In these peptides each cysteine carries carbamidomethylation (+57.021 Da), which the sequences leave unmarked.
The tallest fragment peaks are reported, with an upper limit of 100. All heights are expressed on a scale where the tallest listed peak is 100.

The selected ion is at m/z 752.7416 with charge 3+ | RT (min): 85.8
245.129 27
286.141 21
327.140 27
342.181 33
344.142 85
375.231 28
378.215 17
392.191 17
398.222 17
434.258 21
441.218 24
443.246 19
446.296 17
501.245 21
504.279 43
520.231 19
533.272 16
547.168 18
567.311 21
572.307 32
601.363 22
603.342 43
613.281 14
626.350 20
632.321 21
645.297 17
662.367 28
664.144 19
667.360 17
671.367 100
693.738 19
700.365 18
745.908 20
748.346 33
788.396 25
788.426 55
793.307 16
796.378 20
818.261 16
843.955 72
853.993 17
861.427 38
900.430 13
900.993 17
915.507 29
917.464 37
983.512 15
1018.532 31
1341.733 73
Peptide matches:
  DIDIITPFPLLTENAVESLR	0.99
PTMs: none
Theoretical neutral mass: 2255.2049 Da
Matched intensity: 51%
Bond coverage: 10 of 19
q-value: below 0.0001
Neutral mass: 2255.203 Da
Residues the ladder does not order: D1-D3, P7-F8, P9-L11, N14-A15, S18-R20
Peak annotations:
375.231	y3 +SLR
504.279	y4 +E
603.342	y5 +V
788.426	y7 +NA
917.464	y8 +E
1018.532	y9 +T
1341.733	y12 +PLL
843.955	y15²⁺ +TPF
344.142	b3 +DID
671.367	b6 +IIT
900.430	y8-NH3
501.245	y9-NH3²⁺
662.367	y12-H2O²⁺
245.129	internal PF
342.181	internal PFP
443.246	internal DIIT

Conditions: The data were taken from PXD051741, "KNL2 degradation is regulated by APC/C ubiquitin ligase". The biological material was derived from Arabidopsis thaliana. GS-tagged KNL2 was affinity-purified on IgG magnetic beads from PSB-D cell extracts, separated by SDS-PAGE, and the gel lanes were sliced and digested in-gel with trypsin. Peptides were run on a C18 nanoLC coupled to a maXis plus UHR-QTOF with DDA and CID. Experimental condition: extract: IgG bead affinity purification, in-gel tryptic digest. The sample was digested using trypsin. For these measurements the instrument was maXis.